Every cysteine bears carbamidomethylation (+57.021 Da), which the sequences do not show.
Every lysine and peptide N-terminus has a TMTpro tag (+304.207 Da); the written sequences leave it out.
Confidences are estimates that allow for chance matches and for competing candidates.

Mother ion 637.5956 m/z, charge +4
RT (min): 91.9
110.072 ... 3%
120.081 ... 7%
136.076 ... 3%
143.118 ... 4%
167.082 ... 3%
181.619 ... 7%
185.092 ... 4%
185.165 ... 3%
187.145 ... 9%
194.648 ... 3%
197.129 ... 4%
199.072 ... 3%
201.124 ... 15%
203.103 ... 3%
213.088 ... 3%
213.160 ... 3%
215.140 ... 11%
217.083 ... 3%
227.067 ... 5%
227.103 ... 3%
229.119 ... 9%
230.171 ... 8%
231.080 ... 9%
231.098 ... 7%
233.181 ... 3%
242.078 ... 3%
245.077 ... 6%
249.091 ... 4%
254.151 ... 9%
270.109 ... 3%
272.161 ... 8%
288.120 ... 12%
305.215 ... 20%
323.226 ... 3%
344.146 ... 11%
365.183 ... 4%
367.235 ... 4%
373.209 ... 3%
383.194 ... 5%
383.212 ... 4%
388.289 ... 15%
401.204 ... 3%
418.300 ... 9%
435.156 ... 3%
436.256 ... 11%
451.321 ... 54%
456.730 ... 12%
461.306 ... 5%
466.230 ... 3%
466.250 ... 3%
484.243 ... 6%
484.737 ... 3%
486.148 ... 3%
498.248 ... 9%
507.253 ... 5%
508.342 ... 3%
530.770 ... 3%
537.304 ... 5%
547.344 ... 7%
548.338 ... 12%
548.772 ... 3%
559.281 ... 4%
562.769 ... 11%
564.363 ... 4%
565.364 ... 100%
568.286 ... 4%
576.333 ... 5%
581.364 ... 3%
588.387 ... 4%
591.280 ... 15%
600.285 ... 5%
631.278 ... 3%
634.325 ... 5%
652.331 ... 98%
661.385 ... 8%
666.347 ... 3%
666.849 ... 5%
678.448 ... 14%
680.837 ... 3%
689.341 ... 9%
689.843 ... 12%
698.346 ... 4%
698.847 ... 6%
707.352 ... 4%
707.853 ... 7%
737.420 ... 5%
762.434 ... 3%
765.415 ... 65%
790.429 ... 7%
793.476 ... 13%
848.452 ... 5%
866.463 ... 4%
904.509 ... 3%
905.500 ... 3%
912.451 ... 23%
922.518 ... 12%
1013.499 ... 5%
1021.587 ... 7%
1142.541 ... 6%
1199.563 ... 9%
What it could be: {"MTDIM[Oxidation]TEGITIVEDINK": "99%"}
Modifications: oxidation on M5
Calculated mass: 2546.3469 Da
Error: +2.5 ppm
Share of listed intensity explained: 68%
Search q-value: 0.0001
Taxon: Mus musculus
Neutral mass: 2546.353 Da
Marked peaks: y1 (451.321) | y2 (565.364) | y3 (678.448) | y4 (793.476) | y5 (922.518) | y6 (1021.587) | b1 (436.256) | b2 (537.304) | b3 (652.331) | b4 (765.415) | b5 (912.451) | b6 (1013.499) | b7 (1142.541) | b8 (1199.563) | y2-NH3 (548.338) | y5-H2O (904.509) | y5-NH3 (905.500) | b3-H2O (634.325) | b5-CH4SO (848.452) | a4 (737.420) | int. IV-CO (185.165) | int. IT-CO (187.145) | int. IT-H2O (197.129) | int. TD-H2O (199.072) | int. DI-CO (201.124) | int. TE-CO (203.103) | int. TE-H2O (213.088) | int. IV (213.160) | int. IT (215.140) | int. TD (217.083) | int. ED-H2O (227.067) | int. DI (229.119) | int. M[Oxidation]T-H2O (231.080) | int. TE (231.098) | int. ED (245.077) | int. M[Oxidation]T (249.091) | int. GIT-H2O (254.151) | int. TEG-H2O (270.109) | int. GIT (272.161) | int. TEG (288.120) | int. VED (344.146) | int. TEGI (401.204) | int. M[Oxidation]TEG (435.156) | intact tag (305.215)

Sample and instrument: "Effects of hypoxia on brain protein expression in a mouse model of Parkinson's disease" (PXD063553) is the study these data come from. Organism(s): Mus musculus. Sample details: strain: C57BL/6J; material: substantia nigra; extract: phosphopeptide enrichment (Fe-NTA); method: TMTpro multiplex, Orbitrap LC-MS/MS; mixed conditions: alpha-synuclein monomer or preformed fibril injection, normoxia (21% oxygen) or hypoxia (11% oxygen). Protein cleavage by trypsin. Fragmentation used: HCD.